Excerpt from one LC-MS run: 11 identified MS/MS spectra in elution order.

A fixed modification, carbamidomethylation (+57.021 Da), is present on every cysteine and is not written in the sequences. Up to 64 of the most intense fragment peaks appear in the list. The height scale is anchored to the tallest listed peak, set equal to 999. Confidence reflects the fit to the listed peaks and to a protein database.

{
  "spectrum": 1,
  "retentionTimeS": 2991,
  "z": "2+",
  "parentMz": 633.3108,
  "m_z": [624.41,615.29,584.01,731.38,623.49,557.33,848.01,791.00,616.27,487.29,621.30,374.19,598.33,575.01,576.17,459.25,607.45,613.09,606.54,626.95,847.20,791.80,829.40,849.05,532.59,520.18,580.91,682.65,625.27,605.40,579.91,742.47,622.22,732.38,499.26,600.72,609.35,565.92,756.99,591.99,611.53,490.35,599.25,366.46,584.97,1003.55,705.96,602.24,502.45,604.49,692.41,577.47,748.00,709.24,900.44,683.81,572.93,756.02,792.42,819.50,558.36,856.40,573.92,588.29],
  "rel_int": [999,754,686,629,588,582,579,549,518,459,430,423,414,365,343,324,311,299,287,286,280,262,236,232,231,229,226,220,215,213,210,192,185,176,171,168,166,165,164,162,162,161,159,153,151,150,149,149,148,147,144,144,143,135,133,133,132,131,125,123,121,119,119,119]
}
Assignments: 557.33 y5, 742.47 y7, 856.40 y8, 1003.55 y9, 502.45 y9 2+, 709.24 b6, 624.41 precursor-H2O 2+, 558.36 y5 iso1
Call: FDFNGQPAELK
Confidence in the match: fairly high, 90%
Runners-up: n/a
Monoisotopic mass: 1264.6088 Da
Observed mass: 1264.607 Da

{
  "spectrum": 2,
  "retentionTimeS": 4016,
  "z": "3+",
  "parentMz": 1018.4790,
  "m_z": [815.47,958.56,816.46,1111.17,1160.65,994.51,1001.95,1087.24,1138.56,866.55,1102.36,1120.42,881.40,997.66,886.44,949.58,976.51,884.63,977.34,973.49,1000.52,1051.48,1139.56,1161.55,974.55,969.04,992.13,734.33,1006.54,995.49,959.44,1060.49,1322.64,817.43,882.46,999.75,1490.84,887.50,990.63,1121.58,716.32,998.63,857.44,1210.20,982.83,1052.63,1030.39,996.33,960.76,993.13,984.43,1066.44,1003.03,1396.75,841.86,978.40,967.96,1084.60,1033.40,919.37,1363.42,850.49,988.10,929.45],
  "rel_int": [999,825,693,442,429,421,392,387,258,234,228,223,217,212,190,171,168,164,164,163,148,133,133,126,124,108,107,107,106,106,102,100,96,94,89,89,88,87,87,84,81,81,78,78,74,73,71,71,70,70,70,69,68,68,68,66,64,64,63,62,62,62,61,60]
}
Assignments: 815.47 y8, 886.44 y9, 973.49 y10, 1060.49 y11, 1161.55 y12, 866.55 y18 2+, 958.56 y20 2+, 1001.95 y21 2+, 1030.39 y22 2+, 1087.24 y23 2+, 1160.65 y24 2+, 1210.20 y25 2+, 734.33 b7, 881.40 b8, 994.51 b9, 1051.48 b10, 1138.56 b11, 1322.64 b13, 1490.84 b15, 997.66 b20 2+, 1084.60 b22 2+, 857.44 y18-H2O 2+, 949.58 y20-H2O 2+, 976.51 b9-H2O, 1111.17 b23-H2O 2+, 1396.75 b29-H2O 2+, 882.46 b8 iso1, 887.50 y9 iso1, 974.55 y10 iso1, 995.49 b9 iso1, 1052.63 b10 iso1, 1139.56 b11 iso1
Call: VLDYGSVFLGSPSPADGDDTSSAPSTGTQPK
Confidence in the match: high, 99%
Runners-up: n/a
Monoisotopic mass: 3052.4149 Da
Observed mass: 3052.415 Da

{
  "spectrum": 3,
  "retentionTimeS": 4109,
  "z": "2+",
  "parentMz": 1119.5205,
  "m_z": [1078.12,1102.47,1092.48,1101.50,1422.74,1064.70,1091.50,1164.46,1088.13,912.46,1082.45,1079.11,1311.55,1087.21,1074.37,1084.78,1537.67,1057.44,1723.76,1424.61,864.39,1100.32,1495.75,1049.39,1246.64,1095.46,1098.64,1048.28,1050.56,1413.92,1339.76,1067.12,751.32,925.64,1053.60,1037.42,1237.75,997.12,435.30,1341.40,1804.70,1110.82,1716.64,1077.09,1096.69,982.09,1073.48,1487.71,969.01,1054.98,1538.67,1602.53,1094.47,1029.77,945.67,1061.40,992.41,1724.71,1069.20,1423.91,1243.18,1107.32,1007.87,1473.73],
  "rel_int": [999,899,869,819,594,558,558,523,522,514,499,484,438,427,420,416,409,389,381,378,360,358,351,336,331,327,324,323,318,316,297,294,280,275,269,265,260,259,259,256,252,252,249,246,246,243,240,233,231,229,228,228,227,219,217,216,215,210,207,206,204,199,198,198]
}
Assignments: 435.30 y3, 751.32 y6, 864.39 y7, 992.41 y8, 1164.46 y10, 1311.55 y11, 1424.61 y12, 1537.67 y13, 1723.76 y15, 1074.37 b10, 1246.64 b12, 1487.71 b14, 1716.64 b16, 1067.12 y19-H2O 2+, 1057.44 b10-NH3, 1110.82 precursor-H2O 2+, 1538.67 y13 iso1, 1724.71 y15 iso1
Call: SAENLGELLM[+15.9949]GDQIDNSPYR
Confidence in the match: high, 99%
Runners-up: n/a
Monoisotopic mass: 2237.0270 Da
Observed mass: 2237.026 Da

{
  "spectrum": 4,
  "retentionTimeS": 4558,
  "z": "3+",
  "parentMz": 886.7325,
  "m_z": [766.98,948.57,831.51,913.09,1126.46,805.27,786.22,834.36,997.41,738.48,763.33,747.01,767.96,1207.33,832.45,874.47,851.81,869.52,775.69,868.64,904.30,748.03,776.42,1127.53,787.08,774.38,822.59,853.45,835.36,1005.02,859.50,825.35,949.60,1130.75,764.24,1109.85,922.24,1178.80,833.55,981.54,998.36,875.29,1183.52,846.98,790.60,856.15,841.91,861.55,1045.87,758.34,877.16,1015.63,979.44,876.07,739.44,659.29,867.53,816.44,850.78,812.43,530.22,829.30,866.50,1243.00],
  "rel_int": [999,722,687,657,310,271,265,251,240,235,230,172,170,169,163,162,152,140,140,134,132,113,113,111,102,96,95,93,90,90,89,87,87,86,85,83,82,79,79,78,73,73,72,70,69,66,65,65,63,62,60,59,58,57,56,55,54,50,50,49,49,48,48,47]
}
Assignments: 530.22 y4, 659.29 y5, 774.38 y6, 738.48 y12 2+, 766.98 y13 2+, 831.51 y14 2+, 913.09 y15 2+, 948.57 y16 2+, 1005.02 y17 2+, 763.33 b6, 834.36 b7, 997.41 b8, 1126.46 b9, 1183.52 b10, 869.52 y7-H2O, 816.44 b7-H2O, 979.44 b8-H2O, 764.24 b6 iso1, 835.36 b7 iso1, 998.36 b8 iso1, 1127.53 b9 iso1
Call: LEEDYIAYEGPDFNDLDENLQR
Confidence in the match: fairly high, 90%
Runners-up: n/a
Monoisotopic mass: 2657.1769 Da
Observed mass: 2657.176 Da

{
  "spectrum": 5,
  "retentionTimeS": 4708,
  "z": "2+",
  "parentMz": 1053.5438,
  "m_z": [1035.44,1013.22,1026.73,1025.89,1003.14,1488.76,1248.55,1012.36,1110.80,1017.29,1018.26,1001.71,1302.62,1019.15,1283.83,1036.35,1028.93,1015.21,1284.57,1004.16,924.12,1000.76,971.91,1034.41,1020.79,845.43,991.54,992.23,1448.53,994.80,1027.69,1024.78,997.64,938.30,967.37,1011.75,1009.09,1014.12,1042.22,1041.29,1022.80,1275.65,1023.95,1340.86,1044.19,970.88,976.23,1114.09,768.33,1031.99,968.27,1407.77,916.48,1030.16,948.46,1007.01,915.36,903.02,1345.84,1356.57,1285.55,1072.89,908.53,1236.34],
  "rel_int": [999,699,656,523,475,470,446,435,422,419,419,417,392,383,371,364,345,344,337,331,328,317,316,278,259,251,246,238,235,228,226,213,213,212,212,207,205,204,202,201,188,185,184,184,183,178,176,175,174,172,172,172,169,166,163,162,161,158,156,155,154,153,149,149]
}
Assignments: 845.43 y7, 1001.71 y9, 1302.62 y12, 1488.76 y14, 924.12 y18 2+, 1034.41 b11, 1356.57 b15-H2O
Call: ATSISSASVDDAGVIEELITK
Confidence in the match: fairly high, 90%
Runners-up: n/a
Monoisotopic mass: 2105.0740 Da
Observed mass: 2105.073 Da

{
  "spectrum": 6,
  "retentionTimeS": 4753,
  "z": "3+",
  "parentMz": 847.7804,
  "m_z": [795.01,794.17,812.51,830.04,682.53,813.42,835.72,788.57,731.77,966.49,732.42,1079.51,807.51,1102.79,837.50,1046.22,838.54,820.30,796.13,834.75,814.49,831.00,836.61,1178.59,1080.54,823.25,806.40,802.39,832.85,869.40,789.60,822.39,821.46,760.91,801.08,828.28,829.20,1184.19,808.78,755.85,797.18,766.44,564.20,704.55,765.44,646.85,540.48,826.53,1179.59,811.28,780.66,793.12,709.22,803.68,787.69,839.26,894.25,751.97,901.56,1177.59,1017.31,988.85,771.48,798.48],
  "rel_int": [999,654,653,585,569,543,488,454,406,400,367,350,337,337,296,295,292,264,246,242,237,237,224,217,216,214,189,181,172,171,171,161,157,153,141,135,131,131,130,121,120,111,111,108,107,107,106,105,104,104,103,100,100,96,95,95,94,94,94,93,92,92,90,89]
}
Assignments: 1079.51 y9, 869.40 b9, 646.85 b13 2+, 1046.22 b21 2+, 1102.79 b22 2+, 1184.19 b23 2+, 682.53 y12 2+ or b14 2+, 731.77 y13 2+ or b15 2+, 788.57 y14 2+ or b16 2+, 966.49 b10 or y8, 1178.59 y10 or b12, 1080.54 y9 iso1
Call: AAVSGLQNQPIVNAVIDGDDIIYR
Confidence in the match: fairly high, 90%
Runners-up: n/a
Monoisotopic mass: 2540.3235 Da
Observed mass: 2540.319 Da

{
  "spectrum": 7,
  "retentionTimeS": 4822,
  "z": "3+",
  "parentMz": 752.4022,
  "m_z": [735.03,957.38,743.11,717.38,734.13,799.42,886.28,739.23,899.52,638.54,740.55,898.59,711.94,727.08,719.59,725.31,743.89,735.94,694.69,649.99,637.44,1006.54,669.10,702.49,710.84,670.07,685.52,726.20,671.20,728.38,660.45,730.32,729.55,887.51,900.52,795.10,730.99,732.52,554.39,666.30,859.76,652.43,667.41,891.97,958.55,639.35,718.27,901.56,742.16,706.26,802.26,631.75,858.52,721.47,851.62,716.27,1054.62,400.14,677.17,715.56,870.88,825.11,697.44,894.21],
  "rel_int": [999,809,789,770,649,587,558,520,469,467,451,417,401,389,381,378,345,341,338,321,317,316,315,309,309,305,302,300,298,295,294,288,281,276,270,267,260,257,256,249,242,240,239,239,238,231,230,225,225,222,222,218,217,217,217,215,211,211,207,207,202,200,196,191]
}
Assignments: 702.49 y6, 799.42 y7, 400.14 y7 2+, 886.28 y8, 957.38 y9, 666.30 y12 2+, 694.69 y13 2+, 730.32 y14 2+, 851.62 y17 2+, 554.39 b5, 725.31 b7, 649.99 b13 2+, 685.52 b14 2+, 899.52 b18 2+, 1006.54 b20 2+, 958.55 y9 iso1
Call: LDILVNGAAGNFLASPEDLTPK
Confidence in the match: fairly high, 90%
Runners-up: n/a
Monoisotopic mass: 2254.1845 Da
Observed mass: 2254.185 Da

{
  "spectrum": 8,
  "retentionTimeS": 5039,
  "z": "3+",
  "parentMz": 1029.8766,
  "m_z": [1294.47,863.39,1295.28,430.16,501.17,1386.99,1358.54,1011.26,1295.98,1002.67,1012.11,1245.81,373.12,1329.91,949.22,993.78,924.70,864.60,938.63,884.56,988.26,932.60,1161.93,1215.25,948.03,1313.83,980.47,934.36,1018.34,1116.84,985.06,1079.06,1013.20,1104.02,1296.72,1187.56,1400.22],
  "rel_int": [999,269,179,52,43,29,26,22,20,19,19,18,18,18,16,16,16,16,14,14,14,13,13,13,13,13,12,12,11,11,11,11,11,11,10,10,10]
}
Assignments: 1294.47 y24 2+, 1358.54 y26 2+, 1386.99 y27 2+, 430.16 b5, 501.17 b6, 863.39 b10
Call: [+42.0106]-AMAGGAPPAPLPVVGHQFCAPYVVPLTVTK
Confidence in the match: fairly high, 90%
Runners-up: n/a
Monoisotopic mass: 3086.6086 Da
Observed mass: 3086.608 Da

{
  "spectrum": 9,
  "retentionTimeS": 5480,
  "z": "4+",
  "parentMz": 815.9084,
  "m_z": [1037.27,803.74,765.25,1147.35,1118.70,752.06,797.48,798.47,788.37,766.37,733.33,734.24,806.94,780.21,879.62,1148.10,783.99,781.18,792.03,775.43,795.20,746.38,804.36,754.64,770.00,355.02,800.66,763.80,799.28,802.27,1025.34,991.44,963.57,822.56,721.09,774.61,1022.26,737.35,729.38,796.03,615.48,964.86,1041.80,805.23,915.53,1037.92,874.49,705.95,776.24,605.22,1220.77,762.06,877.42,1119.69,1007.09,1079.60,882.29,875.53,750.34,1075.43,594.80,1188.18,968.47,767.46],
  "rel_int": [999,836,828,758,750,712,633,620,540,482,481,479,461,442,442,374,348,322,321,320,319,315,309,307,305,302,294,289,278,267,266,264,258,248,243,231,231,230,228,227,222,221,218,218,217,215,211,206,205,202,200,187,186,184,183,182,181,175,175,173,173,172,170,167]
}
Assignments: 605.22 y5, 968.47 y8, 1025.34 y9, 594.80 y10 2+, 1022.26 y18 2+, 765.25 b14 2+, 879.62 b16 2+, 963.57 b18 2+, 1037.27 b19 2+, 1118.70 b20 2+, 1147.35 b21 2+, 1220.77 b22 2+
Call: LDPLGLEQRPVPDVLDPAFYGFSESDLDR
Confidence in the match: fairly high, 90%
Runners-up: n/a
Monoisotopic mass: 3259.6037 Da
Observed mass: 3259.604 Da

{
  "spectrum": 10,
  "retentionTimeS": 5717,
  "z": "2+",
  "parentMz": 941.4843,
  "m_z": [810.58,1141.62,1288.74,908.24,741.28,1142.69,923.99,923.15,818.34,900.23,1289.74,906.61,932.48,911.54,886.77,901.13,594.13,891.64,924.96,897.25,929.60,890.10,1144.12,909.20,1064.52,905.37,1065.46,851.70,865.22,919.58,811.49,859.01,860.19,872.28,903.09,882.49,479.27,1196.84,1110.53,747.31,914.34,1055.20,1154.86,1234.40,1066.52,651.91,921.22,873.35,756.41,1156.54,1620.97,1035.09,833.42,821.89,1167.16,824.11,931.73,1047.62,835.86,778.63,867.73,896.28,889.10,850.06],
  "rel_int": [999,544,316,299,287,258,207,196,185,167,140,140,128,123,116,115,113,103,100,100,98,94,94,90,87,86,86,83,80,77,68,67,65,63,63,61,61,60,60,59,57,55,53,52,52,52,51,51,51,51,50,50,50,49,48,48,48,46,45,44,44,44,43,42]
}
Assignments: 747.31 y7, 818.34 y8, 1141.62 y11, 1288.74 y12, 810.58 y15 2+, 594.13 b5, 741.28 b6, 1064.52 b9, 932.48 precursor-H2O 2+, 1142.69 y11 iso1, 1289.74 y12 iso1
Call: FDPSFFPLLAVEDVASK
Confidence in the match: high, 99%
Runners-up: n/a
Monoisotopic mass: 1880.9560 Da
Observed mass: 1880.954 Da

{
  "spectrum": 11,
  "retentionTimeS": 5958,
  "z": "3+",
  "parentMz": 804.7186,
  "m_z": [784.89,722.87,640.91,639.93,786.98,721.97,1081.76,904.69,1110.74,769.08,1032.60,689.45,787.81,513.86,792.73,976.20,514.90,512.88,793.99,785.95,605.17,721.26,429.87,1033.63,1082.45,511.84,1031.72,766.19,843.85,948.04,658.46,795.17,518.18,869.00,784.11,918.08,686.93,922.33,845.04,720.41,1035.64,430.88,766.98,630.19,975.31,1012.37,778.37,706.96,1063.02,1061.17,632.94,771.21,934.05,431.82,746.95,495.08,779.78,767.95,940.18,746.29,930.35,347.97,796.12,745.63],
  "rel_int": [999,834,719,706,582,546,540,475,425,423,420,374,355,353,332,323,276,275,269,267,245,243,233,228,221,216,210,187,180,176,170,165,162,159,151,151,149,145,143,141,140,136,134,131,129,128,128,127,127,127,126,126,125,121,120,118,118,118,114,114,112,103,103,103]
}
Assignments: 518.18 y4, 605.17 y5, 922.33 y8, 1035.64 y9, 632.94 b11 2+, 689.45 b12 2+, 869.00 b15 2+, 904.69 b16 2+, 948.04 b17 2+, 1063.02 b19 2+, 1110.74 b20-H2O 2+
Call: CLVDGADEYLQLLDMASETIR
Confidence in the match: fairly high, 90%
Runners-up: n/a
Monoisotopic mass: 2411.1349 Da
Observed mass: 2411.134 Da

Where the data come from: Protein digestion was performed with trypsin. Fragmentation type: CID. Fragment m/z values are accurate only to about 0.5.